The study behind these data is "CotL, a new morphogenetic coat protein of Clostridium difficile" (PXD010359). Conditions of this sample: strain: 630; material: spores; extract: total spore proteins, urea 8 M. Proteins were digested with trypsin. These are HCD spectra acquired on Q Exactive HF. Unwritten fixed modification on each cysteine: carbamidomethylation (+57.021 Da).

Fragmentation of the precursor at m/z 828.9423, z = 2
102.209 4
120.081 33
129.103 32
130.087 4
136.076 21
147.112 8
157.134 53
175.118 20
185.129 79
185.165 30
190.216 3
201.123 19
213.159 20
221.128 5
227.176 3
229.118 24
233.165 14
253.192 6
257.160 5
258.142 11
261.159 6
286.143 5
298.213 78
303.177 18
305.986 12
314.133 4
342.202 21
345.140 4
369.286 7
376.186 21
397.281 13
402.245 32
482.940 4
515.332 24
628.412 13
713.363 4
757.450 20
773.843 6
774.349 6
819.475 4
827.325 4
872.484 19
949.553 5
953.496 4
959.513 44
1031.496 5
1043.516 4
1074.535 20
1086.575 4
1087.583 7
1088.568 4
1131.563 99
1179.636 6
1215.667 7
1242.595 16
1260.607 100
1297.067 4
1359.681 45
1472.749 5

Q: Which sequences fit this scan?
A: AILVEGDSDELIVQR
Estimated probability: 99%
Competing matches: n/a

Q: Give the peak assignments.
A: 1260.607 y11+; 1131.563 y10+; 185.129 b2+; 298.213 b3+; 157.134 a2+; 1359.681 y12+; 959.513 y8+; 402.245 y3+; 185.165 LV-CO internal; 515.332 y4+; 229.118 VE internal; 342.202 LVE internal; 175.118 y1+; 757.450 y6+; 213.159 LV internal; 1074.535 y9+; 201.123 VE-CO internal; 872.484 y7+; 303.177 y2+; 1242.595 y11-H2O+; 628.412 y5+; 397.281 b4+; 369.286 a4+; 1472.749 y13+; 227.176 IL internal

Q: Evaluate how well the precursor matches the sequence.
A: Referenced to the computed m/z of 828.9438, the error is -1.8 ppm.

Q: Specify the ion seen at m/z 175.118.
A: m/z 175.118 corresponds to y1+, i.e. the last residue (R), charge 1+.

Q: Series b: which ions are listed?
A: b2, b3 and b4.

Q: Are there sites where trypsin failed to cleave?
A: None present.